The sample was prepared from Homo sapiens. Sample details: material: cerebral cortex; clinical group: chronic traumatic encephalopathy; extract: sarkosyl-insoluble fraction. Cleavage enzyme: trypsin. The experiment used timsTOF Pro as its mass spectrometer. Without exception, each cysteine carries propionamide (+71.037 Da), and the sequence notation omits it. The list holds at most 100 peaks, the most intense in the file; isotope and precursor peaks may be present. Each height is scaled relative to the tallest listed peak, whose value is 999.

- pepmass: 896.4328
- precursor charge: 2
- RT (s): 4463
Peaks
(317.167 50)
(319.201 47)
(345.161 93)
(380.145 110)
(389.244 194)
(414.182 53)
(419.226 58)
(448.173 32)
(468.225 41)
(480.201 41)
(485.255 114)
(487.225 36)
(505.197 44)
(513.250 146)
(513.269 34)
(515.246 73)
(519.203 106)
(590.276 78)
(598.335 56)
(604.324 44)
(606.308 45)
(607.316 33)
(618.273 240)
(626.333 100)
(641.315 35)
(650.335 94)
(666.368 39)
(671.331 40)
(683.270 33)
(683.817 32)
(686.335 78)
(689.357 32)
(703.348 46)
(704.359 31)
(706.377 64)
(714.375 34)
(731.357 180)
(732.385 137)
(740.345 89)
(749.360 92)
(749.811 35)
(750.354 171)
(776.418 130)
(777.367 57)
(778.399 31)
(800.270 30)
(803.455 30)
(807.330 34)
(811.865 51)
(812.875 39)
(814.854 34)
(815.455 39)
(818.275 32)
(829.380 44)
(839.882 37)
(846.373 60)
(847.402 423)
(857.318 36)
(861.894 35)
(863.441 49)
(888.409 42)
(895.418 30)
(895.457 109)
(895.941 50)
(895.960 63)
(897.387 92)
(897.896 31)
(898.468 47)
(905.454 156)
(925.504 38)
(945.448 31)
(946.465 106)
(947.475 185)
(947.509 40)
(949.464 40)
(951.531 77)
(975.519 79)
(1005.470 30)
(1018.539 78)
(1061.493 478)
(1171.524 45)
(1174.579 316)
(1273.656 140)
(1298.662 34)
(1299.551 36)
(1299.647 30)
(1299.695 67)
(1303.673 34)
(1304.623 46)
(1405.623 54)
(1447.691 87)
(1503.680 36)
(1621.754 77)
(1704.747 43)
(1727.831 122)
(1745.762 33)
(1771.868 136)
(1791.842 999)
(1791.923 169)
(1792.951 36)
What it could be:
1. LGCCVIDVDDDILEK: high
PTMs: only the fixed ones | Elemental formula: C75H126N18O28S2 | Mass error: +4.5 ppm | Matched intensity: 45% | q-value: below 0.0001 | Organism: Homo sapiens | Precursor neutral mass: 1790.851 Da | Order not shown by the fragments: D10-I12, L13-K15
Assigned peaks:
317.167: a3
345.161: b3
389.244: y3
519.203: b4
590.276: a5
618.273: b5
714.375: y6-H2O
731.357: b6
732.385: y6
829.380: y7-H2O
839.882: y14++
846.373: b7
847.402: y7
945.448: b8
946.465: y8
1061.493: y9
1174.579: y10
1273.656: y11
1447.691: y12
1621.754: y13
1791.842: p